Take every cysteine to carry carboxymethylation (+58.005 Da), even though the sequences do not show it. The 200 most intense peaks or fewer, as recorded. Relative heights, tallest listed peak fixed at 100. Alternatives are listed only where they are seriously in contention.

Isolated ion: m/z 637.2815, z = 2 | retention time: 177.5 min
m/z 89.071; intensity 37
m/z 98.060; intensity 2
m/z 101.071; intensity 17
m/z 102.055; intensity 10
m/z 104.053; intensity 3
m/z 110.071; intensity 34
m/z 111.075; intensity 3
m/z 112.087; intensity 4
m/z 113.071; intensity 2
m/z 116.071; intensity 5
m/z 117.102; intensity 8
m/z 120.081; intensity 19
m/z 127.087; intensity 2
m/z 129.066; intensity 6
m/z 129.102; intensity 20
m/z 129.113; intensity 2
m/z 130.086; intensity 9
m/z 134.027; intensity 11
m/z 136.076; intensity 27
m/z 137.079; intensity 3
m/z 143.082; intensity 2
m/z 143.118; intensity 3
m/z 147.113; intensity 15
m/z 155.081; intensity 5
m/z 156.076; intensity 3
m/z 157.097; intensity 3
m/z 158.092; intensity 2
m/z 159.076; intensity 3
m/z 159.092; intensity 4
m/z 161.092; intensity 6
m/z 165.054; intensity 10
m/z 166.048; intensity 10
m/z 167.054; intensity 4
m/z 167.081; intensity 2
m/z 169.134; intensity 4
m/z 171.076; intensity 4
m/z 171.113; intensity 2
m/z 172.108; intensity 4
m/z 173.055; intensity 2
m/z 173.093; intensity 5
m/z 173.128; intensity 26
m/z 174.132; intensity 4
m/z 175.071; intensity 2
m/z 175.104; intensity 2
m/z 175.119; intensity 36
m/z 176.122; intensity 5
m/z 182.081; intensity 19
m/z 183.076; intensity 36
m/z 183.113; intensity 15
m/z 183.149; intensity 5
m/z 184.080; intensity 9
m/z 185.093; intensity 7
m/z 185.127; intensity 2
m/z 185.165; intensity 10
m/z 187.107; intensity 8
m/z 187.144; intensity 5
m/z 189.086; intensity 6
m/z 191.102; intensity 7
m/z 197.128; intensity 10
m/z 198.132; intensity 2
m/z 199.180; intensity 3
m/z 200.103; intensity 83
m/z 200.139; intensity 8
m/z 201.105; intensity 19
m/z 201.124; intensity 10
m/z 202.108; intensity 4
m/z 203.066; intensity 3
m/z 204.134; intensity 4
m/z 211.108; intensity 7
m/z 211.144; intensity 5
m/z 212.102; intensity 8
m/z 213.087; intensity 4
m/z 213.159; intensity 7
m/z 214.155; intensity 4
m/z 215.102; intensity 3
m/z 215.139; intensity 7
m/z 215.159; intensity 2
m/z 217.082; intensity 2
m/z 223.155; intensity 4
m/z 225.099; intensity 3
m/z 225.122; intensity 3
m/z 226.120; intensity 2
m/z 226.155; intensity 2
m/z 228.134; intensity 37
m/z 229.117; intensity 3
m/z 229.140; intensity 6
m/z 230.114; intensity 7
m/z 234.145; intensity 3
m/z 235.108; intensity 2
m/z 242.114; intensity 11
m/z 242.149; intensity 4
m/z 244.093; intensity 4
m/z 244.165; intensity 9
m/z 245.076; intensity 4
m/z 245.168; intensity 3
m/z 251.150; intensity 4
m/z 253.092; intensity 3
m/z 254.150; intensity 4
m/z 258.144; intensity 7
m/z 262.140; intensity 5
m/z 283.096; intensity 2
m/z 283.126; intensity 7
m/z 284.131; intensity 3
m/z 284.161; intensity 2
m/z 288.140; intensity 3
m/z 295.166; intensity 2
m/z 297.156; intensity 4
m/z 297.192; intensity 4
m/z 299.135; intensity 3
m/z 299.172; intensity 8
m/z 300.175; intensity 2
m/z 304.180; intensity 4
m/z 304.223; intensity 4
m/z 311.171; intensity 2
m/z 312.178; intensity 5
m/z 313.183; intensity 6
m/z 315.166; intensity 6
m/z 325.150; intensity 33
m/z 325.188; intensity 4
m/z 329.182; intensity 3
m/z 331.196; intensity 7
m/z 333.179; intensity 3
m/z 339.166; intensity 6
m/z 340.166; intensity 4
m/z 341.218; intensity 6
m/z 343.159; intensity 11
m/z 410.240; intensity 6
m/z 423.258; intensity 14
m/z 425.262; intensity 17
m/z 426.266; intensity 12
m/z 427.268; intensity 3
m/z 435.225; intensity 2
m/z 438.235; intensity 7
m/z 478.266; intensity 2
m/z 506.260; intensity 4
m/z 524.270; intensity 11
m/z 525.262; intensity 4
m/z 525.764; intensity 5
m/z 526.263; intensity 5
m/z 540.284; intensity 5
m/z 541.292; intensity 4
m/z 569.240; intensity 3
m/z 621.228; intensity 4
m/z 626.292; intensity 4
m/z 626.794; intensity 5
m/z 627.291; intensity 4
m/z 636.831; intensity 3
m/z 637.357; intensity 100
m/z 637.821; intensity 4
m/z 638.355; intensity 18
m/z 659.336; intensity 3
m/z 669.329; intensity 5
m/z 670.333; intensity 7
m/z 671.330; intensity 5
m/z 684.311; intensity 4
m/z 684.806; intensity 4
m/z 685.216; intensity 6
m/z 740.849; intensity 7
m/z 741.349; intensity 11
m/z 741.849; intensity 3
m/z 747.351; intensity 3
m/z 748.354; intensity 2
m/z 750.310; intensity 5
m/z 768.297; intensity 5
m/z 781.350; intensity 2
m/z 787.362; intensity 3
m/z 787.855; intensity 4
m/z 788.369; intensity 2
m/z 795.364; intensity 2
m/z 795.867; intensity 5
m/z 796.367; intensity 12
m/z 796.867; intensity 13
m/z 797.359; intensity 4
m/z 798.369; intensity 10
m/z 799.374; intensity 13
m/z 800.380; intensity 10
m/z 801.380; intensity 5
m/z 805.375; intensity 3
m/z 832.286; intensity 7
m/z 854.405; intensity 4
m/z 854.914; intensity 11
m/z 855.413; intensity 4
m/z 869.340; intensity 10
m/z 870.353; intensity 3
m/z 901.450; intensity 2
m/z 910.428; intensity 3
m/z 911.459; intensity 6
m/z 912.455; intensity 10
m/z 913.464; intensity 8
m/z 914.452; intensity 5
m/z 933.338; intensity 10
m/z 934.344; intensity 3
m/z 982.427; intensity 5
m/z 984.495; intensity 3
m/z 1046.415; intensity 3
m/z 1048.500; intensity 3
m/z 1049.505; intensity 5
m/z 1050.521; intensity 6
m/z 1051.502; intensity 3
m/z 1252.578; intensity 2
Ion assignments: 101.071: a2 | 104.053: imm. M | 112.087: imm. R-NH3 | 120.081: imm. F | 129.066: b2 | 129.113: imm. R | 158.092: y1-NH3 | 175.119: y1 | 176.122: y1 M+1 | 200.139: a3 | 228.134: b3 | 229.140: b3 M+1 | 341.218: b4 | 621.228: y5-CH4SO | 685.216: y5 | 768.297: y6-CH4SO | 832.286: y6 | 869.340: y7-CH4SO | 933.338: y7 | 934.344: y7 M+1 | 982.427: y8-CH4SO | 1046.415: y8
Top hit: GAVLTFSCM(ox)DR - probable
Formula: C52H84N14O19S2 | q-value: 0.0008 | Residues whose order the peaks leave open: G1-A2, S7-D10

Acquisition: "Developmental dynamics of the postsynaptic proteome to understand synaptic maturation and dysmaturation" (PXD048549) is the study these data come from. The study covers Callithrix jacchus and Mus musculus. Protease for the digest: trypsin. Fragmentation was carried out by HCD, with Q Exactive HF-X as the instrument.